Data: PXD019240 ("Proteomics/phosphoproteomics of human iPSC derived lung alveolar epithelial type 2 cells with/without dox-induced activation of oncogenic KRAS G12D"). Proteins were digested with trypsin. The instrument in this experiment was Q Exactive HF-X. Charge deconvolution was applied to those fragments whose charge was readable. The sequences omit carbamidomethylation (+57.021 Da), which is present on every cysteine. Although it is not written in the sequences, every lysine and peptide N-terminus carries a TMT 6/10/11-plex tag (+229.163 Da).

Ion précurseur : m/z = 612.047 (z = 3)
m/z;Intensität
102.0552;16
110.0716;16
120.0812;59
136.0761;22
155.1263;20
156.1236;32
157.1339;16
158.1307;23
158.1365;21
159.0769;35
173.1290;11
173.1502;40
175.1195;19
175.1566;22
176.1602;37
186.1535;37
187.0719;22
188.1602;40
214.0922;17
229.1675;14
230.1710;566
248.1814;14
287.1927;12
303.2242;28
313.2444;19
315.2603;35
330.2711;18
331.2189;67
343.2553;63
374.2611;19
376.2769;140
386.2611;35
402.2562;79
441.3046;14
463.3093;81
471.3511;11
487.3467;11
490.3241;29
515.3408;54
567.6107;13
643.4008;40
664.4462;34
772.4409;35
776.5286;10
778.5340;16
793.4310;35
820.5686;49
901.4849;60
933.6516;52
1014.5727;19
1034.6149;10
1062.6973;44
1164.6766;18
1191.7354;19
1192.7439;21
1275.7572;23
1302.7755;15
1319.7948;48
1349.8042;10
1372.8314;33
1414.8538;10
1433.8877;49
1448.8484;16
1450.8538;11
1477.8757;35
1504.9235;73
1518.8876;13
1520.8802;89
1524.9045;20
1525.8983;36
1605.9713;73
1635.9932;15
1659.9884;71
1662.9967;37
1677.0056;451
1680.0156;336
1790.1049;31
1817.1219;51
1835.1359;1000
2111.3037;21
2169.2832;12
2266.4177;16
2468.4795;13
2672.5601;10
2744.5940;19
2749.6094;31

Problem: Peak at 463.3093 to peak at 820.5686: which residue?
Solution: The difference is 357.2593, which corresponds to lysine (K) with a TMT 6/10/11-plex tag, residue mass 357.2579.

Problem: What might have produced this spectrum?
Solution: TALQEEIKSK (confident)

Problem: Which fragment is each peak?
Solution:
| m/z | ion |
|---|---|
| 230.17 | cleaved tag |
| 376.28 | y1 |
| 463.31 | y2 |
| 402.26 | b2 |
| 331.22 | b1 |
| 901.48 | b6 |
| 515.34 | b3 |
| 933.65 | y4 |
| 820.57 | y3 |
| 1319.79 | y7 |
| 1062.70 | y5 |
| 643.40 | b4 |
| 772.44 | b5 |
| 303.22 | a1 |
| 1192.74 | y6 13C |
| 1014.57 | b7 |
| 374.26 | a2 |
| 1191.74 | y6 |
| 102.06 | immonium E |
| 1302.78 | y7-NH3 |
| 487.35 | a3 |